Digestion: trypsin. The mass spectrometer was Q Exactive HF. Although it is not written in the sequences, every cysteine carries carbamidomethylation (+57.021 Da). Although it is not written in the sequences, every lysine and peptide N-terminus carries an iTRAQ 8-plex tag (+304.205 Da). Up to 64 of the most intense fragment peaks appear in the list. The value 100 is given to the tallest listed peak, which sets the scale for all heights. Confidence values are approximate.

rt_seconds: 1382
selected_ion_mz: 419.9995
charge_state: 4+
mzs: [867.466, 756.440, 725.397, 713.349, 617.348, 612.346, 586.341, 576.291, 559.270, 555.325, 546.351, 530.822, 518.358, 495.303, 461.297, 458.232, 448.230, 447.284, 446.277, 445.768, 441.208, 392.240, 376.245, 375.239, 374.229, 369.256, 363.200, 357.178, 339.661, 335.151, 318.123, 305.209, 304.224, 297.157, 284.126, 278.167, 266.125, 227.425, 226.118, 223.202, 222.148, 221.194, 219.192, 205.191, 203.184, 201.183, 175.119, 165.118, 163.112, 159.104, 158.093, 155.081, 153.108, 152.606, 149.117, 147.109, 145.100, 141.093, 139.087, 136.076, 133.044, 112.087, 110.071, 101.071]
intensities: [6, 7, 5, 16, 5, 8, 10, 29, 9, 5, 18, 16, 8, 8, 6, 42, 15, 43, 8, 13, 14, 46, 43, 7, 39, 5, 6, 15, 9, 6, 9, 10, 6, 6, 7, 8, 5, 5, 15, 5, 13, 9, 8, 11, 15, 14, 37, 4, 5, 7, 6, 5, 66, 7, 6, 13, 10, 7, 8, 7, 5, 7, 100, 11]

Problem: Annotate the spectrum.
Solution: 175.119: y1 | 458.232: y4 | 445.768: y5++ | 495.303: y6++ | 530.822: y7++ | 392.240: b1 | 617.348: b3 | 158.093: y1-NH3 | 441.208: y4-NH3 | 586.341: y8-NH3++ | 461.297: a2 | 101.071: imm(Q) | 112.087: imm(R-NH3) | 305.209: cleaved tag

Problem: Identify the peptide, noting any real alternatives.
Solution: SPQAVKPGER
Estimated probability: 99%
Further peaks fit a co-eluting peptide: AAVHQLCR [z=3] - 447.284: b2 | 448.230: y3 | 546.351: b3 | 576.291: y4 | 713.349: y5